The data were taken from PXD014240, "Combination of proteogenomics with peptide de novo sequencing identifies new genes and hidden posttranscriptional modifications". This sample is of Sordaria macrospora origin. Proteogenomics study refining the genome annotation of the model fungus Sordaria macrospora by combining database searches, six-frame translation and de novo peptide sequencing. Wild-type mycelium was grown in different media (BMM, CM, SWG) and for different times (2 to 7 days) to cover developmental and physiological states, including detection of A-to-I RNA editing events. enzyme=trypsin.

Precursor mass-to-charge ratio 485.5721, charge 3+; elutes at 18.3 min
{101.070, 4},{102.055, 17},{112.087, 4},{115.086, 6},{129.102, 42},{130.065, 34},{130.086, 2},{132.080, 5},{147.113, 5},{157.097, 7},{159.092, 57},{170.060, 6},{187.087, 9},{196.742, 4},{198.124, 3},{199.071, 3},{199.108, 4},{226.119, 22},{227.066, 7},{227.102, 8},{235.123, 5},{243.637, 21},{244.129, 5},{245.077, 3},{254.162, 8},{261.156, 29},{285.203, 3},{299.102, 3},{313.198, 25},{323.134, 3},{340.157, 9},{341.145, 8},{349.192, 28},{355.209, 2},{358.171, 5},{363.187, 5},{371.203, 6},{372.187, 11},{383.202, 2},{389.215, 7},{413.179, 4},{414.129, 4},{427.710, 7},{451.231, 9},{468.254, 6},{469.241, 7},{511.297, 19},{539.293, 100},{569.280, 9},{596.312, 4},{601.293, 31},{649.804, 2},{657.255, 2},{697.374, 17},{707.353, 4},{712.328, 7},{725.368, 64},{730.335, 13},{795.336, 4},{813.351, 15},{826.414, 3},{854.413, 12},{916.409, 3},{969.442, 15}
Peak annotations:
* 101.070 = imm(Q)
* 102.055 = imm(E)
* 112.087 = imm(R-NH3)
* 129.102 = a2
* 130.086 = y1-NH3
* 147.113 = y1
* 157.097 = b2
* 159.092 = imm(W)
* 198.124 = internal PQ-CO
* 199.108 = internal PE-CO
* 226.119 = internal PQ
* 227.066 = internal ED-H2O
* 227.102 = internal PE
* 235.123 = y4-NH3++
* 243.637 = y4++
* 244.129 = y2-NH3
* 245.077 = internal ED
* 254.162 = internal RP
* 261.156 = y2
* 285.203 = a3
* 313.198 = b3
* 341.145 = internal DPQ
* 363.187 = b6++
* 371.203 = y3-H2O
* 372.187 = y3-NH3
* 383.202 = internal RPE
* 389.215 = y3
* 413.179 = internal PEW
* 427.710 = b7++
* 468.254 = y4-H2O
* 469.241 = y4-NH3
* 511.297 = a5
* 539.293 = b5
* 569.280 = internal RPEW
* 601.293 = y5
* 649.804 = y10++
* 657.255 = internal PEWED
* 697.374 = a6
* 712.328 = y6-H2O
* 725.368 = b6
* 730.335 = y6
* 826.414 = a7
* 854.413 = b7
* 916.409 = y7
* 969.442 = b8
Candidate peptides:
1. GVRPEWEDPQNK	confident
PTMs: none
Elemental formula: C63H95N19O21
Monoisotopic mass: 1453.6950 Da
Error: -0.4 ppm
Backbone bonds with an ion: 9 of 11
Protein: Uncharacterized protein (SMACR_04973, A0A8S8ZAG3)
Protein positions: 109-120
Protein's organism: Sordaria macrospora
Observed mass: 1453.694 Da
Cleavage: one end was not made by the enzyme
Order not fixed by the main ion series: G1-V2, P4-E5